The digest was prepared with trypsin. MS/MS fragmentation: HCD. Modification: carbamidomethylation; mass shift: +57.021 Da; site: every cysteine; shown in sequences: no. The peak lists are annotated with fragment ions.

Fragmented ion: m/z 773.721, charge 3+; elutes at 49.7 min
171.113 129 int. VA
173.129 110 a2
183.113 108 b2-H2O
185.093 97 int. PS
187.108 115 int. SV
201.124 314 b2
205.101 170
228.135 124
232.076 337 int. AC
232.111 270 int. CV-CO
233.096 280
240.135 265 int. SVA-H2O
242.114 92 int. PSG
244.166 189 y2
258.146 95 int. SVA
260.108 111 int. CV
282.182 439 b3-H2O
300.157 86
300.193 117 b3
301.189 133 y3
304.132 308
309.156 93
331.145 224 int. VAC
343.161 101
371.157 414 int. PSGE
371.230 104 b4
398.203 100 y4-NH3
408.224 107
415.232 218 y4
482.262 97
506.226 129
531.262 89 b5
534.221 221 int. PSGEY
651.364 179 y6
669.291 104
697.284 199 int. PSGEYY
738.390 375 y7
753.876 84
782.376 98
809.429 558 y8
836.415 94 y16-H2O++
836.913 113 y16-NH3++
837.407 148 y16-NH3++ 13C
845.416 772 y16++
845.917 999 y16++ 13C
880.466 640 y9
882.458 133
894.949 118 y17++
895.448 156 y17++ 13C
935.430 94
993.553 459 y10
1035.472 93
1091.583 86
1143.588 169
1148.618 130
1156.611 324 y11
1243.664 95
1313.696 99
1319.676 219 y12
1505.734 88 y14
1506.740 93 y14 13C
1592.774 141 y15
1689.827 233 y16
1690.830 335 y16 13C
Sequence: LSVACVPSGEYYLAASHVNGPK
Est. probability: 0.99
Modified residues: only the fixed ones | Molecular formula: C103H159N27O32S | Calculated mass: 2318.1365 Da | Cleavages seen: 17 of 21 | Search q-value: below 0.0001 | Neutral mass: 2318.141 Da | Residues whose order the peaks leave open: L1-S2, G9-E10, H17-V18, P21-K22